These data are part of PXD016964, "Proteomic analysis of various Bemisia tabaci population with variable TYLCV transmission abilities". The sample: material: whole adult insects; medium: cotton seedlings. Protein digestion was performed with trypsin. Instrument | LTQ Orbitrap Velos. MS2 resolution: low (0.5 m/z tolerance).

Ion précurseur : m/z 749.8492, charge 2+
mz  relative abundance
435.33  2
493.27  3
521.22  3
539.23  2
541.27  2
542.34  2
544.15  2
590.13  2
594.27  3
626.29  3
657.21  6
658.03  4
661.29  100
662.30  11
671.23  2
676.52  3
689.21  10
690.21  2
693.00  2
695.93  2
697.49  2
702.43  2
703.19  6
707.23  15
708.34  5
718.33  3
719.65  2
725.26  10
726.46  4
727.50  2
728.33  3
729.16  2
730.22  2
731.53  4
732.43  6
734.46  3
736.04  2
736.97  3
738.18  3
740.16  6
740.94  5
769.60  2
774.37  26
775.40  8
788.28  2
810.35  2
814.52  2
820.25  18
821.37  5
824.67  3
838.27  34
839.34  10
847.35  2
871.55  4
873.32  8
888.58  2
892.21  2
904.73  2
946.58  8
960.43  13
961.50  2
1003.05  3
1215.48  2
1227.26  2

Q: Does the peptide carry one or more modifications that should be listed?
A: Modifications to report: none.

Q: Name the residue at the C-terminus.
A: Arginine, symbol R.

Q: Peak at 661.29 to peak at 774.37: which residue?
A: Measured gap 113.08 versus residue mass 113.08: a match to leucine or isoleucine (L/I).

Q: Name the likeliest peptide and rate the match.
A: EMDYSVIPEYPR
Est. probability: 0.99

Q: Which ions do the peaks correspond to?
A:
- 435.33: y3
- 661.29: y5
- 774.37: y6
- 873.32: y7
- 960.43: y8
- 539.23: b4
- 626.29: b5
- 725.26: b6
- 838.27: b7
- 521.22: b4-18
- 707.23: b6-18
- 820.25: b7-18
- 810.35: a7
- 662.30: y5 isotope
- 708.34: b6-18 isotope
- 726.46: b6 isotope
- 775.40: y6 isotope
- 821.37: b7-18 isotope
- 839.34: b7 isotope
- 961.50: y8 isotope

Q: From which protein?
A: NADH dehydrogenase [ubiquinone] 1 alpha subcomplex subunit 11 (BEMITA_LOCUS10840, A0A9P0F6Y7), residues 171 to 182.

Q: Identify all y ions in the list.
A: y3, y5, y6, y7 and y8.

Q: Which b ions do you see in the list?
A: b4, b5, b6 and b7.